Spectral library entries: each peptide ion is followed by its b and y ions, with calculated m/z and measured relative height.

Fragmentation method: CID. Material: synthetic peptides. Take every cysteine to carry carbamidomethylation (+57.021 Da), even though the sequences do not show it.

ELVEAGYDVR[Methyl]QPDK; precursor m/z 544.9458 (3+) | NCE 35
243.134 10 b(2)
359.193 10 y(3)
378.722 100 y(6) 2+
436.235 60 y(7) 2+
517.767 60 y(8) 2+
581.796 709 y(10) 2+
637.822 70 b(11) 2+
646.318 999 y(11) 2+
657.368 10 y(5)
695.852 200 y(12) 2+
871.463 10 y(7)

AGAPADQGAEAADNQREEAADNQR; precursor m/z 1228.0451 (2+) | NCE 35
417.220 391 y(3)
532.247 22 y(4)
603.284 22 y(5)
674.322 174 y(6)
794.359 174 y(14) 2+
803.364 109 y(7)
868.380 43 b(10)
894.399 43 y(16) 2+
922.910 43 y(17) 2+
926.906 43 b(19) 2+
932.407 87 y(8)
939.417 43 b(11)
986.939 999 y(18) 2+
1010.454 22 b(12)
1044.452 22 y(19) 2+
1125.481 217 b(13)
1128.497 130 y(21) 2+
1164.016 152 y(22) 2+
1330.609 521 y(11)
1523.683 43 b(16)
1587.711 65 y(14)
1652.726 43 b(17)
1781.769 87 b(18)

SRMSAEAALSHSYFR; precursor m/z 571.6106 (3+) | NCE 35
175.119 110 y(1)
244.140 40 b(2)
322.187 70 y(2)
331.650 20 b(6) 2+
355.174 400 y(5) 2+
367.169 130 b(7) 2+
375.181 10 b(3)
398.690 320 y(6) 2+
402.687 230 b(8) 2+
455.233 230 y(7) 2+
459.229 90 b(9) 2+
462.213 30 b(4)
485.251 250 y(3)
490.751 140 y(8) 2+
502.745 130 b(10) 2+
526.270 300 y(9) 2+
533.250 100 b(5)
590.791 20 y(10) 2+
614.791 160 b(12) 2+
626.309 30 y(11) 2+
662.293 370 b(6)
669.826 70 y(12) 2+
696.322 70 b(13) 2+
709.342 689 y(5)
733.330 310 b(7)
735.346 150 y(13) 2+
769.856 160 b(14) 2+
796.374 999 y(6)
804.367 929 b(8)
909.458 220 y(7)
917.451 360 b(9)
980.495 60 y(8)
1004.483 270 b(10)
1051.532 20 y(9)

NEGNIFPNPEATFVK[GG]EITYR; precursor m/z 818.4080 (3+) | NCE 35
244.093 30 b(2)
301.114 20 b(3)
338.182 30 y(2)
415.157 130 b(4)
439.230 70 y(3)
462.251 20 y(6) 2+
511.785 40 y(7) 2+
528.241 310 b(5)
552.314 40 y(4)
585.319 30 y(8) 2+
635.843 20 y(9) 2+
671.362 30 y(10) 2+
675.310 100 b(6)
681.357 60 y(5)
772.362 10 b(7)
784.409 120 y(12) 2+
841.431 50 y(13) 2+
886.405 20 b(8)
886.934 20 b(15) 2+
889.957 949 y(14) 2+
923.495 70 y(6)
951.455 10 b(16) 2+
963.491 999 y(15) 2+
1020.033 210 y(16) 2+
1022.563 50 y(7)
1058.521 10 b(18) 2+
1077.055 170 y(17) 2+
1105.566 250 y(18) 2+
1112.501 10 b(10)
1169.631 20 y(8)
1270.679 20 y(9)
1341.716 20 y(10)
1567.812 20 y(12)

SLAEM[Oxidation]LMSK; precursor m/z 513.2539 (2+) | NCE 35
201.123 230 b(2)
234.145 140 y(2)
272.160 60 b(3)
365.185 80 y(3)
401.203 30 b(4)
413.196 240 y(7) 2+
469.738 40 y(8) 2+
478.269 50 y(4)
548.238 20 b(5)
625.305 100 y(5)
661.323 50 b(6)
754.347 210 y(6)
792.363 130 b(7)
825.384 999 y(7)
879.395 40 b(8)

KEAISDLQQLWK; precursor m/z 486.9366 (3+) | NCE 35
147.113 120 y(1)
258.145 30 b(2)
265.153 20 b(5) 2+
287.671 100 y(4) 2+
322.666 50 b(6) 2+
329.182 30 b(3)
333.192 759 y(2)
351.700 250 y(5) 2+
379.208 310 b(7) 2+
408.242 190 y(6) 2+
442.266 270 b(4)
443.237 519 b(8) 2+
446.276 310 y(3)
465.756 90 y(7) 2+
507.267 190 b(9) 2+
509.272 100 y(8) 2+
529.298 70 b(5)
563.809 699 b(10) 2+
565.814 10 y(9) 2+
574.335 699 y(4)
601.332 40 y(10) 2+
644.325 749 b(6)
656.848 999 b(11) 2+
665.854 20 y(11) 2+
702.393 529 y(5)
757.409 180 b(7)
815.477 30 y(6)
885.468 50 b(8)
1013.526 40 b(9)
1126.610 20 b(10)

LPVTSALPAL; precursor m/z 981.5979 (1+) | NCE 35
300.192 40 y(3)
310.213 20 b(3)
411.260 20 b(4)
413.276 40 y(4)
498.292 20 b(5)
569.329 739 b(6)
571.345 20 y(6)
672.393 40 y(7)
682.413 999 b(7)
779.466 40 b(8)
850.503 180 b(9)
868.514 30 y(9)

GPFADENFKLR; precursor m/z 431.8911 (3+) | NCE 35
155.081 120 b(2)
175.119 90 y(1)
282.187 20 y(4) 2+
288.203 420 y(2)
302.150 100 b(3)
339.208 210 y(5) 2+
373.187 50 b(4)
403.730 270 y(6) 2+
416.298 90 y(3)
461.243 120 y(7) 2+
488.214 230 b(5)
496.762 509 y(8) 2+
503.735 60 b(9) 2+
560.277 30 b(10) 2+
563.366 10 y(4)
570.296 999 y(9) 2+
617.257 130 b(6)
618.822 40 y(10) 2+
677.409 90 y(5)
731.299 20 b(7)
806.452 20 y(6)
921.479 20 y(7)

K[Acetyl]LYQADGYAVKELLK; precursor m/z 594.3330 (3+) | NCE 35
284.197 80 b(2)
373.281 10 y(3)
400.766 20 y(7) 2+
447.260 50 b(3)
491.237 10 b(8) 2+
502.324 20 y(4)
510.808 80 y(9) 2+
568.322 30 y(10) 2+
575.319 30 b(4)
576.290 10 b(10) 2+
603.840 40 y(11) 2+
630.419 20 y(5)
646.356 10 b(5)
667.869 110 y(12) 2+
704.859 20 b(12) 2+
729.487 20 y(6)
749.401 999 y(13) 2+
761.383 30 b(6)
800.524 30 y(7)
805.943 70 y(14) 2+
818.404 20 b(7)
981.468 20 b(8)
1020.609 20 y(9)
1206.673 20 y(11)

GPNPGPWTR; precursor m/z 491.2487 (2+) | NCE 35
155.081 20 b(2)
175.119 10 y(1)
269.124 90 b(3)
276.167 20 y(2)
308.664 10 y(5) 2+
357.190 150 y(6) 2+
366.177 10 b(4)
414.212 200 y(7) 2+
423.199 50 b(5)
462.738 40 y(8) 2+
559.299 120 y(4)
616.320 80 y(5)
706.331 10 b(7)
713.373 999 y(6)
807.378 20 b(8)
827.416 120 y(7)